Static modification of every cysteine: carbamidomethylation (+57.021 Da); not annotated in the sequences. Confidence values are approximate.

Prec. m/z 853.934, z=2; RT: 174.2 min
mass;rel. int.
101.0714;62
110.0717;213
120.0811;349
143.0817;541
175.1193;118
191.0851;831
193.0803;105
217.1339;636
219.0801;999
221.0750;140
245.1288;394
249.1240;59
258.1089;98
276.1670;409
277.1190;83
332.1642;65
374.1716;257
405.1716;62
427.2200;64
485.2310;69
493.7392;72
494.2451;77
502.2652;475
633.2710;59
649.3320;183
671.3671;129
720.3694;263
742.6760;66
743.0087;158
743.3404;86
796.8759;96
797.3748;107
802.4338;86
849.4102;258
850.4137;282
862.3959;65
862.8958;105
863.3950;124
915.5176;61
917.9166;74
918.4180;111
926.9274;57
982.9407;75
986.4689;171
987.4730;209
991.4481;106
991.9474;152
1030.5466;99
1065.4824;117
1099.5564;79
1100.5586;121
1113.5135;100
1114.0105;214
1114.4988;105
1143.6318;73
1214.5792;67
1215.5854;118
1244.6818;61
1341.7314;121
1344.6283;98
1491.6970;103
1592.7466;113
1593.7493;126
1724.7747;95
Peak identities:
- 802.4338: y7
- 915.5176: y8
- 1030.5466: y9
- 1143.6318: y10
- 1244.6818: y11
- 1341.7314: y12
- 671.3671: y12 2+
- 219.0801: b2
- 191.0851: a2
- 427.2200: internal-PTLD
- 101.0714: Q immonium
- 120.0811: F immonium
First choice: SMFPTLDIDIEGQLK
Probability correct: 99%
Mods: none; Matched intensity: 27%; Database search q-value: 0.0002; Organism: Gallus gallus; Precursor neutral mass: 1705.853 Da
Likely interfering peptide: SMIPFEQMTFEDLHEAFPETR, charge 3, m/z 852.39; its peaks: y1 175.1193, y2 276.1670, b3 332.1642, y4 502.2652, y5 649.3320, y6 720.3694, y7 849.4102, y8 986.4689, b9 1065.4824, y9 1099.5564, y10 1214.5792

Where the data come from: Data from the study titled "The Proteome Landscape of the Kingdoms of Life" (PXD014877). Sample conditions: organism: Gallus gallus; fraction: high-pH fraction 7. Enzyme: trypsin. Fragmentation was carried out by HCD, with Q Exactive as the instrument.